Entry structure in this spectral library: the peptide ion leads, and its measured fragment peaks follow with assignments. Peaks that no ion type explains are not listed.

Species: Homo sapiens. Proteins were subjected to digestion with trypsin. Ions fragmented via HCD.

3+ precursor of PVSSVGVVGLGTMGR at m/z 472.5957
104.053 114 immonium M
158.093 161 y1-NH3
169.134 301 a2
175.119 765 y1
197.129 270 b2
228.135 144 int. GLG
284.162 169 b3
363.180 139 y3
464.230 178 y4
503.237 155 y5-H2O
509.272 169 b6-H2O
521.250 999 y5
527.282 310 b6
598.360 109 a7
626.354 207 b7
634.337 188 y6
673.343 117 y7-H2O
691.356 700 y7
790.425 125 y8
Confidence: 0.99